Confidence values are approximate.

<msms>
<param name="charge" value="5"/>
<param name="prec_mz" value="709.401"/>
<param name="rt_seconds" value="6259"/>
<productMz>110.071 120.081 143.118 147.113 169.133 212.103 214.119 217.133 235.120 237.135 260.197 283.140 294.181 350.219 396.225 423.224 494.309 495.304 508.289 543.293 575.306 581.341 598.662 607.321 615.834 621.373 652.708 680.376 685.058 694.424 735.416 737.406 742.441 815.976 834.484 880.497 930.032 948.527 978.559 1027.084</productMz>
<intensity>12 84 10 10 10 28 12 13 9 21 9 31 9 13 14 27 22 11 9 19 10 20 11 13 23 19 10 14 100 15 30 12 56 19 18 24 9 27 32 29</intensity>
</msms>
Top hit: VHLTGINVNPNALFPPVEFPAPRGTPLISPHIK
Confidence: 0.99
Mods: none; Molecular formula: C166H260N44O42; Theoretical neutral mass: 3541.9562 Da; Matched intensity: 91%; Bonds covered: 19 of 32; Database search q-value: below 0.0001; Protein match: Fatty acid synthase (Fasn, P19096); Order taken from the database: V1-H2, T4-G5, P10-A12, L13-F14, P20-L27, P30-H31
Fragment ions:
- y19 3+, 685.058
- immonium F, 120.081
- y14 2+, 742.441
- y18 2+, 978.559
- int. PNA, 283.140
- b7, 735.416
- y19 2+, 1027.084
- int. NP, 212.103
- int. PPVE, 423.224
- b9, 948.527
- y16 2+, 880.497
- b12 2+, 615.834
- y4, 494.309
- b2, 237.135
- y5, 581.341
- y15 2+, 815.976
- int. PNALF, 543.293
- b6, 621.373
- b8, 834.484
- y6, 694.424
- int. PNAL, 396.225
- b3, 350.219
- b12-NH3 2+, 607.321
- b4-H2O 2+, 217.133
- immonium H, 110.071
- int. NV, 214.119
- y1, 147.113
- y18 3+, 652.708
- int. PPV, 294.181
- b5, 508.289
- int. PH, 235.120
- y2, 260.197
- y17 2+, 930.032

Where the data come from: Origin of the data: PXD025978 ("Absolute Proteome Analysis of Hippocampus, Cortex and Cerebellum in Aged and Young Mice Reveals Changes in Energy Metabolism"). The specimen is from Mus musculus. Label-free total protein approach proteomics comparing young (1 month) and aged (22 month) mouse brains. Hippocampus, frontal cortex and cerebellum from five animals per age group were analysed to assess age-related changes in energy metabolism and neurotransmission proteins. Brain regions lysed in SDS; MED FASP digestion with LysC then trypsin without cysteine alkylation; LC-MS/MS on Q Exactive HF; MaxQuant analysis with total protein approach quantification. Sample details: strain: C57BL/10J; extract: SDS lysate, MED FASP LysC and trypsin digest. Proteins were cut into peptides with trypsin. Recorded with HCD fragmentation (instrument: Q Exactive HF).